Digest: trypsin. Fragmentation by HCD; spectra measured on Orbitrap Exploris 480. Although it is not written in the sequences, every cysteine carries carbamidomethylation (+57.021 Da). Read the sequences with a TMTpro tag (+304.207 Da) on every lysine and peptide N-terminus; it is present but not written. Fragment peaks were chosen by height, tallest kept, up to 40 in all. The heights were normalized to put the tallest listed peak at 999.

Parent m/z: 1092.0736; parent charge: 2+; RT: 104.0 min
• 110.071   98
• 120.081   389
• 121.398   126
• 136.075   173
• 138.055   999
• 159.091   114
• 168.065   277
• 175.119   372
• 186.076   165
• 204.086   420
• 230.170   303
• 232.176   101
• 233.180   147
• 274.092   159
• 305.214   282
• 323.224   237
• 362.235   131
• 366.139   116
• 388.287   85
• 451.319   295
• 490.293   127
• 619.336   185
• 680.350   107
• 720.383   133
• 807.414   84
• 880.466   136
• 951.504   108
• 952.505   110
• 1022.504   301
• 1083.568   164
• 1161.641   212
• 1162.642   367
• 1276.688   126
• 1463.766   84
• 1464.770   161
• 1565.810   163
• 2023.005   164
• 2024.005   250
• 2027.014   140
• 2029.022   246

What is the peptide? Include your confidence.
* GQETSTNPIASIFAWTR (0.99)

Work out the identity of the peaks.
120.08 = imm(F); 175.12 = y1; 1022.50 = b7; 305.21 = cleaved tag; 1161.64 = y10; 619.34 = b3; 1083.57 = p-NH3^2+; 880.47 = y7; 720.38 = b4; 362.24 = b1; 490.29 = b2; 159.09 = imm(W); 952.51 = y8 isotope; 951.50 = y8; 680.35 = y5; 807.41 = b5; 1463.77 = y13

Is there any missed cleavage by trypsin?
Missed cleavages: none.